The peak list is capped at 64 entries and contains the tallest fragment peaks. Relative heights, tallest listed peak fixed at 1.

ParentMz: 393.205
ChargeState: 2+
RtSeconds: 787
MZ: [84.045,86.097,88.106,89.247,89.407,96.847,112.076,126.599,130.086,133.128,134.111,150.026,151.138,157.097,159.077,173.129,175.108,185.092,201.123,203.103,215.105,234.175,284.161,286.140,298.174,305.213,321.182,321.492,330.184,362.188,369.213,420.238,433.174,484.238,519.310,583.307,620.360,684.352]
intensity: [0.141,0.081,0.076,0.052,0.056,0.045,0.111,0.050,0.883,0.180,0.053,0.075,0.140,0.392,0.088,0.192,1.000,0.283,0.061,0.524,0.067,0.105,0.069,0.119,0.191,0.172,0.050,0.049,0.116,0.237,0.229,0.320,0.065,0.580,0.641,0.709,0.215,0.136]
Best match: TTVDAM(ox)K(+4)
Confidence: 99%
Modifications: oxidation on M6 and a SILAC label on K7
Chemical formula: C31H52[2H]4N8O13S
Intensity explained: 71%
Stretches of unproven order: none
Ions assigned:
ion	m/z
y1-H2O	133.128
y1-NH3	134.111
y1	151.138
TV-CO internal	173.129
a2	175.108
b2-H2O	185.092
TV internal	201.123
b2	203.103
VD internal	215.105
y2-CH4SO	234.175
b3-H2O	284.161
VDA internal	286.140
y2	298.174
y3-CH4SO	305.213
y3	369.213
y4-CH4SO	420.238
VDAM(ox) internal	433.174
y4	484.238
y5-CH4SO	519.310
y5	583.307
y6-CH4SO	620.360
y6	684.352

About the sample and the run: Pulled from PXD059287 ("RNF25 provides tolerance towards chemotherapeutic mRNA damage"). Species: Homo sapiens. Recorded for this sample: strain: HAP1; material: cells; dose: 5 µM; time: 4 hours; extract: diGly (ubiquitin remnant) peptide enrichment. Peptides were produced with trypsin as the protease. The instrument in this experiment was Q Exactive Plus; ions were fragmented by HCD.